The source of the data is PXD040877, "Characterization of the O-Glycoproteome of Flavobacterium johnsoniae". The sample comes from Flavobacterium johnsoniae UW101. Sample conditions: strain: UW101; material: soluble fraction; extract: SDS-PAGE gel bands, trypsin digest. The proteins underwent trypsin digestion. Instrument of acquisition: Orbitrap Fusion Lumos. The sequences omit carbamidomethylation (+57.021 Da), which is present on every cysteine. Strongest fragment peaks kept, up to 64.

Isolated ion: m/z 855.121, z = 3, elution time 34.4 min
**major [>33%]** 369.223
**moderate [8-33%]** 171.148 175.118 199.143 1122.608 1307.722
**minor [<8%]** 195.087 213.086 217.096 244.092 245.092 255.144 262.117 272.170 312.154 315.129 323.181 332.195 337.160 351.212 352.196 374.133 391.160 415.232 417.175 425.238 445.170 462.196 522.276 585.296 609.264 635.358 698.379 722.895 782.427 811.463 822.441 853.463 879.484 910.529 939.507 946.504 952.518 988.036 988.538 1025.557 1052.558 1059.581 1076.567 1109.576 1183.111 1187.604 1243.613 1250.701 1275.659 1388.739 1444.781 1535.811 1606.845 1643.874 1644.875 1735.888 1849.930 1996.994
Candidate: VVFNEAFIAQHGKPDVIITDPPR
Conf.: secure, 99%
Cleavages seen: 18 of 22
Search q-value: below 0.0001
Source protein: RNA methyltransferase, TrmA family (Fjoh_2500, A5FGZ1)
Residues: 382-404
Species: Flavobacterium johnsoniae
Measured neutral mass: 2562.341 Da
Matched peaks: 369.223 -> y3, 171.148 -> a2, 1122.608 -> y10, 175.118 -> y1, 199.143 -> b2, 1307.722 -> y12, 262.117 -> internal FN, 323.181 -> internal HGK, 351.212 -> y3-H2O, 910.529 -> y8, 391.160 -> internal FNE, 1444.781 -> y13, 315.129 -> internal NEA, 462.196 -> internal FNEA, 244.092 -> internal NE, 352.196 -> y3-NH3, 698.379 -> y6, 988.538 -> y18 2+ isotope, 811.463 -> y7, 312.154 -> internal PDV, 988.036 -> y18 2+, 1250.701 -> y11, 952.518 -> y17 2+, 822.441 -> y15 2+, 195.087 -> internal HG, 585.296 -> y5, 1183.111 -> y21 2+, 1644.875 -> y15 isotope, 425.238 -> internal PDVI, 213.086 -> internal PD, 1025.557 -> y9, 255.144 -> y2-NH3, 272.170 -> y2, 722.895 -> y13 2+, 332.195 -> internal AFI, 337.160 -> internal AQH, 1643.874 -> y15, 1109.576 -> y20 2+, 1052.558 -> y19 2+